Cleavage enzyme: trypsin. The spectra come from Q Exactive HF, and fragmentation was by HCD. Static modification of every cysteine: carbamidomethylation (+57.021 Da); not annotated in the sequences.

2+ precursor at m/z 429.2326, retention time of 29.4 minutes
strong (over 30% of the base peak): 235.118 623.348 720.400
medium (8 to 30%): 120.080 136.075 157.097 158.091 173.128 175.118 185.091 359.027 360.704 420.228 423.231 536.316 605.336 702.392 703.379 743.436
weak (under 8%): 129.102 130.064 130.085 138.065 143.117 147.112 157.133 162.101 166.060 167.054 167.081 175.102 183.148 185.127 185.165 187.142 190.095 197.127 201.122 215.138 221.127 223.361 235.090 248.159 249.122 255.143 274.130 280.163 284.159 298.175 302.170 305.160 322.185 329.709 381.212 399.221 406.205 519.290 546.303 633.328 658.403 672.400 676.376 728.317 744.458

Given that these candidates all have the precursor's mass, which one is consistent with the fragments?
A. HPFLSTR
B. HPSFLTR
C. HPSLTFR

C. Totals of matched b and y ions: 5 for A, 6 for B and 8 for C.

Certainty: 99%
Peak labels: 120.080 immonium F, 157.097 int PS-CO, 158.091 y1-NH3, 167.081 int PS-H2O, 173.128 int SL-CO, 175.118 y1, 185.091 int PS, 187.142 int LT-CO, 197.127 int LT-H2O, 201.122 int SL, 215.138 int LT, 221.127 int TF-CO, 235.118 b2, 249.122 int TF, 280.163 int PSL-H2O, 284.159 int SLT-H2O, 298.175 int PSL, 302.170 int SLT, 305.160 y2-NH3, 322.185 y2, 360.704 y6²⁺, 399.221 int PSLT, 406.205 y3-NH3, 420.228 parent-H2O²⁺, 423.231 y3, 519.290 y4-NH3, 536.316 y4, 605.336 y5-H2O, 623.348 y5, 702.392 y6-H2O, 703.379 y6-NH3, 720.400 y6